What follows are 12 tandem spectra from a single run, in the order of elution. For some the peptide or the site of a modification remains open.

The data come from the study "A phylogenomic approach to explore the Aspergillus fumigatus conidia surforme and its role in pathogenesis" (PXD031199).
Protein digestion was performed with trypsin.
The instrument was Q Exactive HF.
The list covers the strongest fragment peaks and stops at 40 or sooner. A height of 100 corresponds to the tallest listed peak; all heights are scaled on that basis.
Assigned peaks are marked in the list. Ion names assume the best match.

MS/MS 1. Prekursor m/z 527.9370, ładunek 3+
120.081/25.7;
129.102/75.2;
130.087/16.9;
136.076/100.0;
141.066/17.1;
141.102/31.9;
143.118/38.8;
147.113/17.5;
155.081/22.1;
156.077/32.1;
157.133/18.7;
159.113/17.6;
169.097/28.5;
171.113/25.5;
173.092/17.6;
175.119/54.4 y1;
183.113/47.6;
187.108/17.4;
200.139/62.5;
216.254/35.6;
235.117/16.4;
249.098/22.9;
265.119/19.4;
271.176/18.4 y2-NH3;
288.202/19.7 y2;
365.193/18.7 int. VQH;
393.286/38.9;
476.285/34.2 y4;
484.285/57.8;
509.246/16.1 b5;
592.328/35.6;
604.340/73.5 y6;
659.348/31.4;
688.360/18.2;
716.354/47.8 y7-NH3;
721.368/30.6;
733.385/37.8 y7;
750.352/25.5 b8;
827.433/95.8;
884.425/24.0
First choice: GSVQHPGSVEGASTLR
Est. probability: 90%
Also possible: -
PTMs: none | Chemical formula: C65H108N22O24 | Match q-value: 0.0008 | Specificity: one end was not made by the enzyme

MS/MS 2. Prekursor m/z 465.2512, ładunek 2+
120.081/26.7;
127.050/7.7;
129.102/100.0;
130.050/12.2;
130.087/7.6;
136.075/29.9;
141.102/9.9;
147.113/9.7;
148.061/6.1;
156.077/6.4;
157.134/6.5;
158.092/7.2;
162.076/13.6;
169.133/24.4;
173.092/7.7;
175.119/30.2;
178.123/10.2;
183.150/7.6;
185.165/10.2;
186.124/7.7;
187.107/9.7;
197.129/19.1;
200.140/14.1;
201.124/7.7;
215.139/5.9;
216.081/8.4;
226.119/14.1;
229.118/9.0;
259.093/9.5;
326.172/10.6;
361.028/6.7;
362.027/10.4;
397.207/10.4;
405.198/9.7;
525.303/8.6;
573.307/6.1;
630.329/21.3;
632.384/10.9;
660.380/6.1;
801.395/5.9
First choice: none found

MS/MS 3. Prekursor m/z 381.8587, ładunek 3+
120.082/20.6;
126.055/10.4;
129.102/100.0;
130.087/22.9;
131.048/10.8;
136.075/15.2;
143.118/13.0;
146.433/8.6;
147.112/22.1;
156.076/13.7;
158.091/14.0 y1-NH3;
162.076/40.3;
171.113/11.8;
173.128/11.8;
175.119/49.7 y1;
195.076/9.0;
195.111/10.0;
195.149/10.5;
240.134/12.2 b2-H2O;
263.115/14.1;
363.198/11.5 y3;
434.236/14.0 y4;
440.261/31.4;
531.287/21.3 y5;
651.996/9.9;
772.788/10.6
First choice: KEEEPPASTR
Est. probability: 90%
Also possible: -
PTMs: none | Chemical formula: C47H78N14O19 | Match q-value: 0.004 | Specificity: one end was not made by the enzyme

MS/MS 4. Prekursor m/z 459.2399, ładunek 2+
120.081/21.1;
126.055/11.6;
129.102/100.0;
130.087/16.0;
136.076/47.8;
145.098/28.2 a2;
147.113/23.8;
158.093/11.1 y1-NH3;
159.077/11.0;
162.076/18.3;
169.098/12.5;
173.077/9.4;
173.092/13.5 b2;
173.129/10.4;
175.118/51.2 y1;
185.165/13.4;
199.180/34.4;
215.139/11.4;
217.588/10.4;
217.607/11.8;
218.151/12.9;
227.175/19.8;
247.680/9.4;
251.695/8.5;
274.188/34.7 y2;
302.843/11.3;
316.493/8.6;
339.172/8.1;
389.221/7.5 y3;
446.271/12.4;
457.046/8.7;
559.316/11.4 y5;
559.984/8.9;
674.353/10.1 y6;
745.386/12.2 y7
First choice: TAADGIDVR
Est. probability: 99%
Also possible: -
PTMs: none | Chemical formula: C37H64N12O15 | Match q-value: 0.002 | Specificity: one end was not made by the enzyme

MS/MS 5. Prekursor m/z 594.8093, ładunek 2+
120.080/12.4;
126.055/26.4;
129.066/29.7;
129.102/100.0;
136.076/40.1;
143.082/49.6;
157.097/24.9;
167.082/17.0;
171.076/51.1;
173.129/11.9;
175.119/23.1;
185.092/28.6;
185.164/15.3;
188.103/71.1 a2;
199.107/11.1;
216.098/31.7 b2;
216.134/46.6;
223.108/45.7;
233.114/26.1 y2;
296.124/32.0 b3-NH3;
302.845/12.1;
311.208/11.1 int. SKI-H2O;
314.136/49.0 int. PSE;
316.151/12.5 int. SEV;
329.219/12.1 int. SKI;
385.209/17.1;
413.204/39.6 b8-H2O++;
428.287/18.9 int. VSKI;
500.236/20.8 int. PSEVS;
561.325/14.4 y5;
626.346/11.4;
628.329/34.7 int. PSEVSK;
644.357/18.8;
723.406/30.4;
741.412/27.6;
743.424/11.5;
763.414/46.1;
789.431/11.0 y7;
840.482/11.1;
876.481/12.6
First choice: NTPSEVSKIVD
Est. probability: 99%
Also possible: -
PTMs: none | Chemical formula: C50H85N13O20 | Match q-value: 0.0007 | Specificity: one end was not made by the enzyme

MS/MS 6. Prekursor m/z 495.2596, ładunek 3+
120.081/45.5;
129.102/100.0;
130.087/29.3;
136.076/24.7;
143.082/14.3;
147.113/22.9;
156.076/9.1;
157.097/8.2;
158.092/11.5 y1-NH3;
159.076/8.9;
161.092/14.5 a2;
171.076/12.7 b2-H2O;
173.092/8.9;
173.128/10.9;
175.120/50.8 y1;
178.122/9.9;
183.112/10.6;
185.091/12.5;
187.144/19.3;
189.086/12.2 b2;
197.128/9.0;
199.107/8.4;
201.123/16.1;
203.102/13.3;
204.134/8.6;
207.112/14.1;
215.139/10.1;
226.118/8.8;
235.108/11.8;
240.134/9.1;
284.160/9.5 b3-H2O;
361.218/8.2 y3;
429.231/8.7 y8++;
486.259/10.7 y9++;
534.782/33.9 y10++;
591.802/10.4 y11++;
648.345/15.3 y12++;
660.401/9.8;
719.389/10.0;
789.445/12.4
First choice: STLNPNGPGRESVR
Est. probability: 99%
Also possible: -
PTMs: none | Chemical formula: C60H102N22O22 | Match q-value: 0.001 | Specificity: one end was not made by the enzyme

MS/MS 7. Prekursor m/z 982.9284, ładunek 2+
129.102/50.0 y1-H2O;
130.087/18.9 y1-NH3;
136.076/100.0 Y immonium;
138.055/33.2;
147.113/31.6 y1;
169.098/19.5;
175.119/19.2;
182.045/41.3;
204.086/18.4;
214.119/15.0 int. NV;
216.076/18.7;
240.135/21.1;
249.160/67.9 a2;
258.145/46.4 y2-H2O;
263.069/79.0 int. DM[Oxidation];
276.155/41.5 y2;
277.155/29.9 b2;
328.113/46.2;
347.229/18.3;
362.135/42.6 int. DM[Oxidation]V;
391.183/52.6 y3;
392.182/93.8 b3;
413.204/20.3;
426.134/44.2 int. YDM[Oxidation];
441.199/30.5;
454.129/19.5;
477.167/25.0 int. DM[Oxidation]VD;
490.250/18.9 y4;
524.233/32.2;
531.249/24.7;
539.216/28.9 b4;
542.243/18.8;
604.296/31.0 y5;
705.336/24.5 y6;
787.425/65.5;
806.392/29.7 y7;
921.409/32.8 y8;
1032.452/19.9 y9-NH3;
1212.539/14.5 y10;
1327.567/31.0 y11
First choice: LYDM[Oxidation]VDYQDTTNVDEK
Est. probability: 99%
Also possible: -
PTMs: oxidation on M4 | Chemical formula: C83H125N19O34S | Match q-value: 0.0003 | Specificity: one end was not made by the enzyme

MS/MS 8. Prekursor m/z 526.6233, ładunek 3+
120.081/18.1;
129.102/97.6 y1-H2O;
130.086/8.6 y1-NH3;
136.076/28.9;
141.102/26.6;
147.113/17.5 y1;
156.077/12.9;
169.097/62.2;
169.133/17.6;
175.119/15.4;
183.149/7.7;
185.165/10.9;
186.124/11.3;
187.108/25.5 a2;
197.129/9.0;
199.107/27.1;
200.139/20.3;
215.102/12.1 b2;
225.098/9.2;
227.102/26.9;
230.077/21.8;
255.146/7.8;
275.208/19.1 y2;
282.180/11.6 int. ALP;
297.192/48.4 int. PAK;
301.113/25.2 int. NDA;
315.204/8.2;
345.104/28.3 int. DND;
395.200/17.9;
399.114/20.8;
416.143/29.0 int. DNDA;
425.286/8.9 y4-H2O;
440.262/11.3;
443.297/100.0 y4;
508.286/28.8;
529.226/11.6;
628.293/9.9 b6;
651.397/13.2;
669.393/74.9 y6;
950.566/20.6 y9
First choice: VDNDALPAIPEPAKK
Est. probability: 90%
Also possible: -
PTMs: none | Chemical formula: C70H116N18O23 | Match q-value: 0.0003 | Specificity: one end was not made by the enzyme

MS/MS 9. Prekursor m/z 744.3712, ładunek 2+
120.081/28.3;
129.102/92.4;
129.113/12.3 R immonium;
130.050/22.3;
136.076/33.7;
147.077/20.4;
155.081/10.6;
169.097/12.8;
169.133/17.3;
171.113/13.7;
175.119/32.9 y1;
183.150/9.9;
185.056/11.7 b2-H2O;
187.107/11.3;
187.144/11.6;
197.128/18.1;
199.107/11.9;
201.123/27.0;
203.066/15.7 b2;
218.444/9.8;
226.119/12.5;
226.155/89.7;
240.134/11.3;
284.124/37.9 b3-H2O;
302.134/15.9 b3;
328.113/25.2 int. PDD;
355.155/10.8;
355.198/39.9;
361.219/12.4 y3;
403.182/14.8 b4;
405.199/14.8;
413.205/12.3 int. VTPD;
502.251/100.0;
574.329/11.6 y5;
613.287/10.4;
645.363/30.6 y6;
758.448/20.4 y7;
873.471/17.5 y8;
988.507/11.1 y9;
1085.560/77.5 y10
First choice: DSVTPDDIANVVSR
Est. probability: 99%
Also possible: -
PTMs: none | Chemical formula: C61H102N18O25 | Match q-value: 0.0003 | Specificity: one end was not made by the enzyme

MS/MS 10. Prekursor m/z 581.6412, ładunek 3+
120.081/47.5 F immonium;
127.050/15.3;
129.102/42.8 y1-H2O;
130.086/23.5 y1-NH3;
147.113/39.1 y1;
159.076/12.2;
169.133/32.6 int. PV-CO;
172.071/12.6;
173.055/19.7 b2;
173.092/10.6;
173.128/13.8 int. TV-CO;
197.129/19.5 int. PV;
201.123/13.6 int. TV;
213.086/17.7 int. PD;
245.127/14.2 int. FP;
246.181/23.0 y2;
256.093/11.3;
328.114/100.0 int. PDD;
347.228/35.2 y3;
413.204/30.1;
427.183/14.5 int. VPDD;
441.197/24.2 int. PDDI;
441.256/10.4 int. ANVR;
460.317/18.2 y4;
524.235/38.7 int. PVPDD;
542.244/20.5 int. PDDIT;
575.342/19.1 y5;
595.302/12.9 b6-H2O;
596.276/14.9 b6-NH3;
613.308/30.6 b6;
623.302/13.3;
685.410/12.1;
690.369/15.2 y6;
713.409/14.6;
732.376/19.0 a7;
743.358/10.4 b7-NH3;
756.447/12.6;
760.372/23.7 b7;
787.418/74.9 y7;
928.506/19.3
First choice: GN[Deamidated]ANVRFPVPDDITVK
Est. probability: 70%
Also possible: GNAN[Deamidated]VRFPVPDDITVK, probability 25%

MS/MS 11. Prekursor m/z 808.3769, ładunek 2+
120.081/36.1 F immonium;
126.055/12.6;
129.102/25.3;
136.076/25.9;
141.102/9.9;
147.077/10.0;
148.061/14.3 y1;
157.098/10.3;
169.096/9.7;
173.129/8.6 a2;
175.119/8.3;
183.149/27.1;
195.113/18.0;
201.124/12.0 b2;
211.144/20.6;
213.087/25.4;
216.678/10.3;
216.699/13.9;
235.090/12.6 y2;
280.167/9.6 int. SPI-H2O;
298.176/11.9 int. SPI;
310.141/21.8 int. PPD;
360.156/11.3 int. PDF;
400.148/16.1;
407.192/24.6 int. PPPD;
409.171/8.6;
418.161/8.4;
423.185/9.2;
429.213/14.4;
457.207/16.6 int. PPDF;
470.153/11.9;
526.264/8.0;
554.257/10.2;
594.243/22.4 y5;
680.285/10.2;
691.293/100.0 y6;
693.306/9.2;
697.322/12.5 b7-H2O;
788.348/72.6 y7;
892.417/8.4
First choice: ISNDTSPIPPPDFSE
Est. probability: 90%
Also possible: -
PTMs: none | Chemical formula: C71H106N16O27 | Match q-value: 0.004 | Specificity: one end was not made by the enzyme

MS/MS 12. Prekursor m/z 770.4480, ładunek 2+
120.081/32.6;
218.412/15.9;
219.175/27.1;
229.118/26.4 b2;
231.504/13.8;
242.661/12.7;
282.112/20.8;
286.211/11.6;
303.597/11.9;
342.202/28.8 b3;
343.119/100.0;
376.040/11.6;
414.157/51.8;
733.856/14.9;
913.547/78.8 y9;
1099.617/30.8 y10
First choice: IDLVWPLGLSVTAR
Est. probability: 90%
Also possible: -
PTMs: none | Chemical formula: C72H118N18O19 | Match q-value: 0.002